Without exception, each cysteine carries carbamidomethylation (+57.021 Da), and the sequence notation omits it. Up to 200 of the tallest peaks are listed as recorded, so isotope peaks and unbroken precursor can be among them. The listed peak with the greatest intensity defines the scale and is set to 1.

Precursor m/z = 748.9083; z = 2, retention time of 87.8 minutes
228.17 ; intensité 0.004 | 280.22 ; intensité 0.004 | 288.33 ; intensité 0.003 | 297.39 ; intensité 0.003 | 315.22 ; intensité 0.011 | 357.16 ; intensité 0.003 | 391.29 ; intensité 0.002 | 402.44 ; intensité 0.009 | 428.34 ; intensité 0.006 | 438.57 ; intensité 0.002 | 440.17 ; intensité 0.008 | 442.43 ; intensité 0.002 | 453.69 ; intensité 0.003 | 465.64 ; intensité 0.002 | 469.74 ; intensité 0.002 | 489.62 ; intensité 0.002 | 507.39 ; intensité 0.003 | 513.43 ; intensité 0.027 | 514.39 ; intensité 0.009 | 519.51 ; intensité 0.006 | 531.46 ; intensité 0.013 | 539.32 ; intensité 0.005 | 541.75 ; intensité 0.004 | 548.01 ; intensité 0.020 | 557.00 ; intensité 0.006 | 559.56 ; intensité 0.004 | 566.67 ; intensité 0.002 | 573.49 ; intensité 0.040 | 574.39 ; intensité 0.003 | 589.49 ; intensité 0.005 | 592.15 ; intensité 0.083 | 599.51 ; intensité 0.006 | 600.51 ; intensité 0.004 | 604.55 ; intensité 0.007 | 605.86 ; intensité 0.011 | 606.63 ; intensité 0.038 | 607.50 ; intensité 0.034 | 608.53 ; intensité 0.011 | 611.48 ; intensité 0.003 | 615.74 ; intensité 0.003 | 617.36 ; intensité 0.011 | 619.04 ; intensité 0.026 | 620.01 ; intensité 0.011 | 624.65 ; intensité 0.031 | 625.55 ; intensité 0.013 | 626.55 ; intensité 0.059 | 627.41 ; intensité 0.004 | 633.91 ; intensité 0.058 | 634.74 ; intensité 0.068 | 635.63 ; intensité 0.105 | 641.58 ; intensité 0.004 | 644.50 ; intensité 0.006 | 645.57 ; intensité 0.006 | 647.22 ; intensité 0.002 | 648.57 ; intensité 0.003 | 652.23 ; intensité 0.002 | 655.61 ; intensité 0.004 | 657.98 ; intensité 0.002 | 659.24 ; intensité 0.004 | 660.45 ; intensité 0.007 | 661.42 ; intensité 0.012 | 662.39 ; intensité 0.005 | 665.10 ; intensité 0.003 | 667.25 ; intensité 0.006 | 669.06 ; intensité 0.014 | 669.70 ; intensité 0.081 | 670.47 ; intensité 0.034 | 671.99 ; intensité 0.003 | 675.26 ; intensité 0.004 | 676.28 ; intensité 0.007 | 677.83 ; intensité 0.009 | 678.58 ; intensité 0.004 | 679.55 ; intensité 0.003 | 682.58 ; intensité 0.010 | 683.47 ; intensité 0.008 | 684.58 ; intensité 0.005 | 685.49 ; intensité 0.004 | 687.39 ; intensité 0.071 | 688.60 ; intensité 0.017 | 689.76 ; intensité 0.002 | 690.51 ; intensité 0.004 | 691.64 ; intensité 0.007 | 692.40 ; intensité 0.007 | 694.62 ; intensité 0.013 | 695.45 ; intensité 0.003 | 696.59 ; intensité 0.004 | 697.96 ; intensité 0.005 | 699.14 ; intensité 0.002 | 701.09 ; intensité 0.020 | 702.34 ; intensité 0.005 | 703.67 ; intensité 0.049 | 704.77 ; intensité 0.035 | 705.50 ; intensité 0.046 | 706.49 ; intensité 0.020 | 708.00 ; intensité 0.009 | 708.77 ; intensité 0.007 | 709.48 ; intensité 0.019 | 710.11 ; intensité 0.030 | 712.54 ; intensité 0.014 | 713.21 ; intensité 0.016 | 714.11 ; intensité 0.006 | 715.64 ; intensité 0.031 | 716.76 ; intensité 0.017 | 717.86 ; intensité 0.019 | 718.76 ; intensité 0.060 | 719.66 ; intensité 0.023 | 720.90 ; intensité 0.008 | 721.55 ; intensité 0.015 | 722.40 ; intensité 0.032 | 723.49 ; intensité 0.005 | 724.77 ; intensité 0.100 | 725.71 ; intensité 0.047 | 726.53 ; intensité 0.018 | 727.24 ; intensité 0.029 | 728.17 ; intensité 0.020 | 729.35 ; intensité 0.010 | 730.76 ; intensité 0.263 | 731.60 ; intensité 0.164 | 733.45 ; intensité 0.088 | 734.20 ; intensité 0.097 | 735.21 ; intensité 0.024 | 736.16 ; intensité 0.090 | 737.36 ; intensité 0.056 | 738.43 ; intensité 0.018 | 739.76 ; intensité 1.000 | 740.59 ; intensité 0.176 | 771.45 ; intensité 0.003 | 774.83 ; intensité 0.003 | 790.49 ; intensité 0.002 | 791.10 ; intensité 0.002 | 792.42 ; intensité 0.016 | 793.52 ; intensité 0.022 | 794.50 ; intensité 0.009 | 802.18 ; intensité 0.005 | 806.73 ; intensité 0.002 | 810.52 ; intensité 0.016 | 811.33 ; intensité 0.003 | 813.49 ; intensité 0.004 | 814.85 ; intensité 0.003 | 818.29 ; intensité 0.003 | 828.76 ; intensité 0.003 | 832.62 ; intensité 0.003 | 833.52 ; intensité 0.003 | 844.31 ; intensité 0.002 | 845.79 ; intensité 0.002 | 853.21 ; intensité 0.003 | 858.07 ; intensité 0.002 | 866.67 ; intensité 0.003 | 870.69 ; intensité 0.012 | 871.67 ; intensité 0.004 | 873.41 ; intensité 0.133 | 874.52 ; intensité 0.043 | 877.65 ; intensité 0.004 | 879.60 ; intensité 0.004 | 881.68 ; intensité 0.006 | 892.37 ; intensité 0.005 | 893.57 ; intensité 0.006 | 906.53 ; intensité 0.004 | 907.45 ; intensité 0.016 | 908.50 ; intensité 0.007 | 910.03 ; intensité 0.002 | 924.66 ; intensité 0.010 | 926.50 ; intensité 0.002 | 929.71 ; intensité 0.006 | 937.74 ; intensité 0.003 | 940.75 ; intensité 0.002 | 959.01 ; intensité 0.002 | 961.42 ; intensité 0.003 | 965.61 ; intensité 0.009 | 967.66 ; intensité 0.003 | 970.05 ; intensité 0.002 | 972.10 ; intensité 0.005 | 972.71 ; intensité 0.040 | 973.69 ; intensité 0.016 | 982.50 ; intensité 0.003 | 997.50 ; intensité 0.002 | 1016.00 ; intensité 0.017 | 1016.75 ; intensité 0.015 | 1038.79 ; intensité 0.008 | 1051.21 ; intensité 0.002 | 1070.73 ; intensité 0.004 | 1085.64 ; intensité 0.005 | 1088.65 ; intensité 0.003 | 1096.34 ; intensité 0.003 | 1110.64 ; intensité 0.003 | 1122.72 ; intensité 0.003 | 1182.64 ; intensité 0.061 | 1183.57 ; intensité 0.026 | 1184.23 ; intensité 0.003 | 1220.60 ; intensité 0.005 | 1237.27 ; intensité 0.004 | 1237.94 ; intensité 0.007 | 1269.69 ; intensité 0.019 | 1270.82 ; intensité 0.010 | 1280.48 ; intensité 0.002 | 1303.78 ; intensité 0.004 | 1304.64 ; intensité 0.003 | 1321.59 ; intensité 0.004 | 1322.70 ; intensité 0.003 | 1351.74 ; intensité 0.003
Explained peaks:
y5	573.49
y6	687.39
y7	873.41
y10	1182.64
y10^2+	592.15
y11^2+	635.63
b7-17	793.52
precursor-18^2+	739.76
y5 M+1	574.39
b7-17 M+1	794.50
y7 M+1	874.52
y10 M+1	1183.57
Top hit: LNSPLVWNPSELK
Conf.: confident
Next best: nothing close
Modifications: none | Mass error: -1.0 ppm | Share of listed intensity explained: 35% | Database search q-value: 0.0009 | From protein: Ribosomal lysine N-methyltransferase 1 (RKM1, Q08961) | Species: Saccharomyces cerevisiae | Observed mass: 1495.802 Da | Residues the ladder does not order: L1-N2, P4-V6, P9-K13

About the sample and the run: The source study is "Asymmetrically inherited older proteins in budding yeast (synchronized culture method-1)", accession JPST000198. Taxon: Saccharomyces cerevisiae. Sample details: material: mother cells; treatment: alpha-factor synchronization; time: one cell cycle after G1 release; fraction: fraction 11. enzyme=trypsin. The measurements were made on LTQ Orbitrap. Fragment masses are of low resolution, good to about 0.5 m/z.